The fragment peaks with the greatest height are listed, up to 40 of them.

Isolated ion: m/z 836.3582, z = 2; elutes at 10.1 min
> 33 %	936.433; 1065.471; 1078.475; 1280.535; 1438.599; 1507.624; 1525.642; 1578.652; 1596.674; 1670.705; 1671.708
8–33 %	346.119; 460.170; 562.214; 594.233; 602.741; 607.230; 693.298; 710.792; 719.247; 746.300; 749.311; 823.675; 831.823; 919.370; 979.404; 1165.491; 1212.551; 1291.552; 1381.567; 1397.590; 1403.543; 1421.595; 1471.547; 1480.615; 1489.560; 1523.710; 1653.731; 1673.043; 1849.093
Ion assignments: 594.233 [y7] | 693.298 [y8] | 936.433 [y10] | 1065.471 [y11] | 1212.551 [y12] | 346.119 [b3] | 460.170 [b4] | 607.230 [b5] | 979.404 [b8] | 1078.475 [b9] | 1165.491 [b10] | 1280.535 [b11] | 1381.567 [b12] | 1438.599 [b13] | 1525.642 [b14] | 1596.674 [b15] | 719.247 [b6-NH3] | 1421.595 [b13-NH3] | 710.792 [b13-H2O++] | 1507.624 [b14-H2O] | 1578.652 [b15-H2O] | 1671.708 [p]
Hits: {"TDENFESRVSDTGSAG": "very strong"}
Mods: none
Molecular formula: C66H102N20O31
Calculated monoisotopic mass: 1670.7020 Da
Cleavages seen: 12 of 15
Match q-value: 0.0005
Taxon: Mus musculus

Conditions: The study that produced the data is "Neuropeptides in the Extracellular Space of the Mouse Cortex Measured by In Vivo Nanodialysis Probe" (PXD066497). The sample material stems from Mus musculus. No protease step here; the peptides were measured undigested. Acquisition instrument: timsTOF Pro.